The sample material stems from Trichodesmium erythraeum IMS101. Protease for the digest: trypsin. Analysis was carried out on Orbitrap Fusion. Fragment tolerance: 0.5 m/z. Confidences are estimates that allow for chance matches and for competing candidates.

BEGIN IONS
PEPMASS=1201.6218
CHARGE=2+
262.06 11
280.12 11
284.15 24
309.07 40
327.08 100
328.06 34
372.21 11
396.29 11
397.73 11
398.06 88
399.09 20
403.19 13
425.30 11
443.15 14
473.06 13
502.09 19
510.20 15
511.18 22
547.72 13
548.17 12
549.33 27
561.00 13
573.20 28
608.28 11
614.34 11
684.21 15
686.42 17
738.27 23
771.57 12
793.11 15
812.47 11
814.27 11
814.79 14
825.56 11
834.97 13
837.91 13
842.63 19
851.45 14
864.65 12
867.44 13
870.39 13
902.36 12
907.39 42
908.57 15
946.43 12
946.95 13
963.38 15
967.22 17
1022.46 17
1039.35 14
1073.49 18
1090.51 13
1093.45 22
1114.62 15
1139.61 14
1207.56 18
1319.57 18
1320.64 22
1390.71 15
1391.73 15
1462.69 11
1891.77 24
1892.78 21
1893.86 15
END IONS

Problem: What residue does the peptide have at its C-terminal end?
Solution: R = arginine.

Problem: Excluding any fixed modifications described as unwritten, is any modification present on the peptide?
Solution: Yes. Reportable: cyclisation to pyroglutamate on the N-terminus.

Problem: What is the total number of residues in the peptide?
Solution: Length: 23 residues.

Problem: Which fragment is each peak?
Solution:
309.07	b3-H2O
327.08	b3
398.06	b4
399.09	b4 isotope
511.18	b5
549.33	y5
608.28	b6
812.47	b16^2
907.39	y8
908.57	y8 isotope
946.43	y18^2
1022.46	y9
1093.45	y10
1114.62	b22^2
1319.57	y12
1390.71	y13
1391.73	y13 isotope
1891.77	y18
1892.78	y18 isotope

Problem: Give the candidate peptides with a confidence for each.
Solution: (-17.03)-QSQAIPADFAALIADKTEGFLGR - near certain

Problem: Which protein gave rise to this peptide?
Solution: Nephrocystin 3-like N-terminal domain-containing protein (Tery_3205, Q10ZJ9), residues 225 to 247.